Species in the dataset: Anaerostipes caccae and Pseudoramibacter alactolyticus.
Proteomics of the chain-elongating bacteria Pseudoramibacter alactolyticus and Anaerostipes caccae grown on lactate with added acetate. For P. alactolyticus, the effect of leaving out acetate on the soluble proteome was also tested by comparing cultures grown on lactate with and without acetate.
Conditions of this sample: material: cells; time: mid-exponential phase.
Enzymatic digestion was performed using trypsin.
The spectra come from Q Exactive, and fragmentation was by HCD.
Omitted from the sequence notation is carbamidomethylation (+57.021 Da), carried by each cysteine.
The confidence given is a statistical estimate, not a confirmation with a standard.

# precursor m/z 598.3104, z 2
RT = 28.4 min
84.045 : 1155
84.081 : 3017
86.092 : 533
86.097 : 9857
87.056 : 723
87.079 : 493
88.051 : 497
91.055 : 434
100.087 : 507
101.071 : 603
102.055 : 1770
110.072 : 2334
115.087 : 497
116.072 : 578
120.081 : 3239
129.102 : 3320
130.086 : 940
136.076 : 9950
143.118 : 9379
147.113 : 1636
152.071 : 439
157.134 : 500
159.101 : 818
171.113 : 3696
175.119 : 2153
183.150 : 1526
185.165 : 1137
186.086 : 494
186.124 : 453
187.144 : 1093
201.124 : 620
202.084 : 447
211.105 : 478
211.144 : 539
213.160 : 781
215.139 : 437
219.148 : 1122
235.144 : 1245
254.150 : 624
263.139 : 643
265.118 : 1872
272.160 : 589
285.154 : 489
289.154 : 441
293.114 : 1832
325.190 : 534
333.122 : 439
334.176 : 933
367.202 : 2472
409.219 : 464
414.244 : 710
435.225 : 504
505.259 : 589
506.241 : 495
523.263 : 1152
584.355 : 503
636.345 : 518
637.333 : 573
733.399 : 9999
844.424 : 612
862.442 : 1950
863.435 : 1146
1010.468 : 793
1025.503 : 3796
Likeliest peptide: AVYEPLNYAR (0.99)
Modifications: none; Matched intensity: 67%; Cleavages seen: 7 of 9; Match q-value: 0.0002; Protein match: Nitroreductase family protein (ANACAC_00988, B0MBG7); Location: 199-208; Protein's organism: Anaerostipes caccae; Neutral mass: 1194.606 Da
Peak identities: y6 at 733.399 | Y immonium at 136.076 | L/I immonium at 86.097 | a2 at 143.118 | y8 at 1025.503 | b2 at 171.113 | y6²⁺ at 367.202 | y1 at 175.119 | y7 at 862.442 | internal YE-CO at 265.118 | internal YE at 293.114 | E immonium at 102.055 | internal PL-CO at 183.150 | internal VY-CO at 235.144 | E-H2O immonium at 84.045 | y4 at 523.263 | b3 at 334.176 | N immonium at 87.056 | internal VY at 263.139 | y7-H2O at 844.424 | internal PL at 211.144 | internal PLN at 325.190 | y5 at 636.345 | y4-NH3 at 506.241 | y3 at 409.219